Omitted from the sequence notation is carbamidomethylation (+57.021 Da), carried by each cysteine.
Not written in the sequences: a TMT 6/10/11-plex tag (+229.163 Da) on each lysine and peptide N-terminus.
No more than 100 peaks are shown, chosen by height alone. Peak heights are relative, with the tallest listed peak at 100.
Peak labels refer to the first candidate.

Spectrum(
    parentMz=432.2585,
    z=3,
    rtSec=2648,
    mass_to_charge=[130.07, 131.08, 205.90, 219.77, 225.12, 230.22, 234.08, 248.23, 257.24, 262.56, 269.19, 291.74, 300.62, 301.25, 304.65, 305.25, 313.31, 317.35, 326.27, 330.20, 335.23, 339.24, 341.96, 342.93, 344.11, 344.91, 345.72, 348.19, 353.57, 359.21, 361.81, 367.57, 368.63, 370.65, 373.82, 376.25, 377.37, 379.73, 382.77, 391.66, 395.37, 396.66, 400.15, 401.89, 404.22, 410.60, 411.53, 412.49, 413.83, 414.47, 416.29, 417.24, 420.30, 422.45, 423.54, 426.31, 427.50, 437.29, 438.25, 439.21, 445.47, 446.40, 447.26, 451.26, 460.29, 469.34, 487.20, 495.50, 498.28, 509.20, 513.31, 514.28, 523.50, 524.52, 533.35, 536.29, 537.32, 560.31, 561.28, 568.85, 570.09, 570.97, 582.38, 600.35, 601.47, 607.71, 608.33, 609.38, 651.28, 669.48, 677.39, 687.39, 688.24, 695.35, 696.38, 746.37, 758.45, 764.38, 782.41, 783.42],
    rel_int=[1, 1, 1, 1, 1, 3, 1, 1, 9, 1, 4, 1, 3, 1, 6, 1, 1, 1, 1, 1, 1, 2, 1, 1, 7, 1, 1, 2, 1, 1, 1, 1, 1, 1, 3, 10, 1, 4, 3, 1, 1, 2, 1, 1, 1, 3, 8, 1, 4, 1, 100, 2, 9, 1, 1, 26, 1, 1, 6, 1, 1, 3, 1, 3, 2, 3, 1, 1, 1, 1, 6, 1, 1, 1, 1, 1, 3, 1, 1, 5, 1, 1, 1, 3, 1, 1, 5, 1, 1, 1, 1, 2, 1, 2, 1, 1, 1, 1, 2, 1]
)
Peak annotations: 376.25 [y1]; 513.31 [y2]; 257.24 [y2 2+]; 600.35 [y3]; 300.62 [y3 2+]; 687.39 [y4]; 344.11 [y4 2+]; 379.73 [y5 2+]; 438.25 [b2]; 537.32 [b3]; 269.19 [b3 2+]; 608.33 [b4]; 304.65 [b4 2+]; 695.35 [b5]; 460.29 [b7 2+]; 339.24 [b5-H2O 2+]; 382.77 [b6-H2O 2+]; 451.26 [b7-H2O 2+]; 420.30 [b2-H2O or y6-H2O 2+]; 426.31 [parent-H2O 3+]; 377.37 [y1 13C]; 439.21 [b2 13C]; 514.28 [y2 13C]; 601.47 [y3 13C]; 609.38 [b4 13C]; 688.24 [y4 13C]; 696.38 [b5 13C]
Sequences that fit:
- AHVASSHK (prob. 0.99)
PTMs: only the fixed ones | Elemental formula: C51[13C]8H97N15[15N]2O15 | Theoretical neutral mass: 1293.7559 Da | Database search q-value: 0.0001 | Measured neutral mass: 1293.754 Da | Specificity: one end was not made by the enzyme

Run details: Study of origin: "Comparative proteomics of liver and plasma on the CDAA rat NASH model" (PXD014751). The sample material stems from Rattus norvegicus. Digestion protease: trypsin. The mass spectrometer used was Orbitrap Fusion Lumos, with CID as the fragmentation method. Low-resolution MS/MS; allow 0.5 m/z on fragment masses.